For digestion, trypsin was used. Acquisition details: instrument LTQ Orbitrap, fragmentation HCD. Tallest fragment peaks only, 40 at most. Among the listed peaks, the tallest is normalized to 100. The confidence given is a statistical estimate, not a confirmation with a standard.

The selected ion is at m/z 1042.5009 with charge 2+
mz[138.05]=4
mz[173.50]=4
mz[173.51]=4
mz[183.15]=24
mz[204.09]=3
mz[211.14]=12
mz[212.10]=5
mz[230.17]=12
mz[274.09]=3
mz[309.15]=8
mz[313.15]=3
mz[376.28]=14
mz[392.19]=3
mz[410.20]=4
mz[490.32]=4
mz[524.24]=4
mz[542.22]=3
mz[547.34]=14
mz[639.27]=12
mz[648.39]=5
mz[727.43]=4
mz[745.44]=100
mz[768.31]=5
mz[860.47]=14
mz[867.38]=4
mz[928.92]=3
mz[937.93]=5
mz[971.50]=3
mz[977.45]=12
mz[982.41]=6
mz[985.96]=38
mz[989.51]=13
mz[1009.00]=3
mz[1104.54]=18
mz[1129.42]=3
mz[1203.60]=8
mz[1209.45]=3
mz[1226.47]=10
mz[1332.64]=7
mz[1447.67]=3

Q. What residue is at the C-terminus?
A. K, that is, lysine.

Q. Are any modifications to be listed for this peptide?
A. Yes, the peptide bears a TMT 6/10/11-plex tag on K17.

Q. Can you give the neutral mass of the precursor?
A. Neutral mass: 2082.987 Da; formula: (m/z − 1.00728) × 2.

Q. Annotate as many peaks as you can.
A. 745.44 (y5); 985.96 (y16(2+)); 183.15 (a2); 1104.54 (y8); 547.34 (y3); 860.47 (y6); 376.28 (y1); 989.51 (y7); 977.45 (y16-NH3(2+)); 211.14 (b2); 230.17 (intact tag); 639.27 (internal PPNTND); 309.15 (internal PPN); 1203.60 (y9); 1332.64 (y10); 648.39 (y4); 212.10 (internal PN); 490.32 (y2); 727.43 (y5-H2O); 410.20 (internal PPNT); 524.24 (internal PPNTN); 542.22 (internal PNTND); 1447.67 (y11); 313.15 (internal PNT); 971.50 (y7-H2O); 928.92 (y15-NH3(2+))

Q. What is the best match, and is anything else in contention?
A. LPPNTNDEVDEDPTGNK(tmt) - 99%